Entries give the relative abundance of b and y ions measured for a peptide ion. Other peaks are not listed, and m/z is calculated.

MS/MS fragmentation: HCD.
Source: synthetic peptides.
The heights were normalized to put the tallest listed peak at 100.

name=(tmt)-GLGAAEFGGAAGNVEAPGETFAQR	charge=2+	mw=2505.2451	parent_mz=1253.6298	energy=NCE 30
175.119:24 y1,
287.192:14 b1,
303.178:6 y2,
374.215:10 y3,
400.276:28 b2,
457.297:21 b3,
521.283:10 y4,
528.334:39 b4,
599.371:39 b5,
622.331:31 y5,
728.414:80 b6,
751.373:3 y6,
808.395:7 y7,
875.482:44 b7,
905.448:100 y8,
932.504:22 b8,
976.485:89 y9,
989.525:20 b9,
1060.562:40 b10,
1105.527:29 y10,
1131.600:35 b11,
1188.621:13 b12,
1204.596:14 y11,
1302.664:31 b13,
1318.639:10 y12,
1375.660:43 y13,
1401.732:28 b14,
1446.697:32 y14,
1517.734:13 y15,
1530.775:65 b15,
1574.756:22 y16,
1601.812:60 b16,
1631.777:38 y17,
1778.846:41 y18,
1884.929:9 b19,
1907.888:12 y19,
1978.925:12 y20
$$$$

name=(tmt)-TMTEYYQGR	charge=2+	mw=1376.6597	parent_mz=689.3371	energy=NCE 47
175.119:98 y1,
232.140:34 y2,
331.218:73 b1,
360.199:20 y3,
462.258:46 b2,
523.262:15 y4,
563.306:43 b3,
686.326:29 y5,
692.349:100 b4,
815.368:5 y6,
855.412:22 b5,
916.416:5 y7,
1018.475:1 b6,
1047.456:5 y8
$$$$

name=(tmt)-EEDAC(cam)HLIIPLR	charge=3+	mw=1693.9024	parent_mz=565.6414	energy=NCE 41
175.119:48 y1,
288.203:4 y2,
359.213:12 b1,
385.256:37 y3,
431.287:3 y7^2+,
486.208:28 b6^2+,
488.255:13 b2,
498.340:34 y4,
542.750:9 b7^2+,
603.282:100 b3,
611.424:79 y5,
674.319:58 b4,
724.508:53 y6,
834.350:91 b5,
861.567:11 y7,
971.409:4 b6
$$$$

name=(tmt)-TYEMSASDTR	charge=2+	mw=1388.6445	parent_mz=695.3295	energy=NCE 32
175.119:9 y1,
276.167:100 y2,
331.218:8 b1,
494.281:3 b2,
623.324:9 b3,
636.295:2 y6,
754.364:4 b4,
767.335:4 y7,
841.396:5 b5,
896.378:2 y8,
912.433:6 b6,
999.465:4 b7,
1059.441:6 y9,
1114.492:65 b8,
1215.540:3 b9
$$$$

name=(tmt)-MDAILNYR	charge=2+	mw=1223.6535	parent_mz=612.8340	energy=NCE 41
175.119:73 y1,
338.182:13 y2,
361.211:16 b1,
452.225:13 y3,
476.238:76 b2,
547.275:100 b3,
565.309:10 y4,
660.359:86 b4,
749.430:75 y6,
773.443:25 b5,
864.457:14 y7,
887.486:21 b6,
1050.549:10 b7
$$$$

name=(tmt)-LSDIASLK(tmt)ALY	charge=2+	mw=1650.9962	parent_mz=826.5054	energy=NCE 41
343.254:23 b1,
430.286:12 b2,
545.313:100 b3,
643.908:41 b8^2+,
658.397:24 b4,
679.426:23 b9^2+,
723.460:16 y4,
729.434:27 b5,
735.968:7 b10^2+,
816.466:28 b6,
836.544:6 y5,
923.576:10 y6,
929.551:11 b7,
994.613:8 y7,
1107.698:7 y8,
1222.724:2 y9,
1286.808:2 b8,
1309.756:6 y10
$$$$

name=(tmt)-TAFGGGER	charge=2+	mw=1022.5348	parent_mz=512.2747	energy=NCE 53
175.119:100 y1,
331.218:58 b1,
361.183:5 y3,
402.255:83 b2,
418.204:6 y4,
475.226:15 y5,
549.323:23 b3,
606.345:18 b4,
622.294:6 y6,
663.366:12 b5,
693.331:7 y7,
720.388:4 b6
$$$$

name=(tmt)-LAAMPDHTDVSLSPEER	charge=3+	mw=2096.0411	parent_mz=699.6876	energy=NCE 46
175.119:35 y1,
304.162:25 y2,
343.254:38 b1,
414.291:66 b2,
483.257:4 b7^2+,
485.328:100 b3,
530.257:10 y4,
533.781:1 b8^2+,
591.295:5 b9^2+,
616.369:44 b4,
617.289:6 y5,
730.373:4 y6,
817.405:10 y7,
828.449:26 b6,
916.473:11 y8,
1031.500:4 y9,
1132.548:3 y10
$$$$

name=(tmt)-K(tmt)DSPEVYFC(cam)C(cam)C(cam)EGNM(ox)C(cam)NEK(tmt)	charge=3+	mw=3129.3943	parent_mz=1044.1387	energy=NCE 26
351.731:70 b2^2+,
376.276:45 y1,
395.247:15 b3^2+,
463.717:12 y5^2+,
505.318:19 y2,
508.295:29 b5^2+,
520.739:8 y6^2+,
549.250:5 y7^2+,
557.829:60 b6^2+,
587.428:5 b1,
619.361:18 y3,
639.361:90 b7^2+,
693.786:23 y9^2+,
702.455:13 b2,
712.895:87 b8^2+,
773.801:12 y10^2+,
779.392:45 y4,
789.487:8 b3,
792.910:49 b9^2+,
853.817:22 y11^2+,
872.926:29 b10^2+,
926.427:15 y5,
927.351:10 y12^2+,
952.941:24 b11^2+,
1008.883:8 y13^2+,
1015.582:15 b5,
1017.462:100 b12^2+,
1040.470:13 y6,
1045.973:21 b13^2+,
1097.492:43 y7,
1102.994:22 b14^2+,
1114.651:20 b6,
1176.512:10 b15^2+,
1226.534:14 y8,
1277.714:17 b7,
1313.549:8 b17^2+,
1386.565:8 y9,
1424.783:8 b8
$$$$

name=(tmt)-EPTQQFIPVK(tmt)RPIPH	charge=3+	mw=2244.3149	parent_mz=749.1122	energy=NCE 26
156.077:11 y1,
253.130:42 y2,
359.213:100 b1,
463.266:8 y4,
488.816:2 y6^2+,
557.313:10 b3,
586.877:64 y8^2+,
619.367:6 y5,
643.419:16 y9^2+,
685.372:28 b4,
716.953:7 y10^2+,
780.982:8 y11^2+,
813.430:36 b5,
813.985:9 b10^2+,
892.035:7 b11^2+,
895.536:4 y13^2+,
944.062:84 y14^2+,
960.499:25 b6,
997.104:21 b13^2+,
1073.583:16 b7,
1172.747:54 y8,
1285.831:4 y9
$$$$

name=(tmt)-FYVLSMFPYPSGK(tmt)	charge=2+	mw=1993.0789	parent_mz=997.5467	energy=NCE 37
376.276:10 y1,
377.239:41 b1,
433.297:16 y2,
520.329:5 y3,
540.302:59 b2,
617.382:100 y4,
639.370:54 b3,
752.454:32 b4,
780.445:12 y5,
839.486:40 b5,
877.498:62 y6,
970.527:17 b6,
1024.567:16 y7,
1117.595:15 b7,
1155.607:4 y8,
1242.639:7 y9,
1355.723:5 y10,
1377.711:2 b9,
1454.792:1 y11
$$$$

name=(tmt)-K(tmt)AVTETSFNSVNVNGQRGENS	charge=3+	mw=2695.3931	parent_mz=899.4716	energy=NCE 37
220.093:3 y2,
294.218:7 b1^2+,
329.736:22 b2^2+,
379.270:36 b3^2+,
429.794:28 b4^2+,
494.316:78 b5^2+,
544.839:66 b6^2+,
562.258:9 y5,
587.428:16 b1,
588.355:100 b7^2+,
658.465:12 b2,
661.890:34 b8^2+,
690.317:4 y6,
718.911:74 b9^2+,
747.338:23 y7,
757.534:16 b3,
762.427:42 b10^2+,
811.961:5 b11^2+,
855.396:4 y16^2+,
858.581:8 b4,
861.381:43 y8,
868.983:12 b12^2+,
918.517:4 b13^2+,
960.449:20 y9,
970.441:7 y18^2+,
987.624:15 b5,
1074.492:53 y10,
1088.672:9 b6,
1173.561:17 y11,
1175.704:9 b7,
1260.593:18 y12,
1322.772:3 b8,
1374.636:14 y13,
1436.815:3 b9,
1521.704:4 y14,
1523.847:1 b10,
1608.736:3 y15
$$$$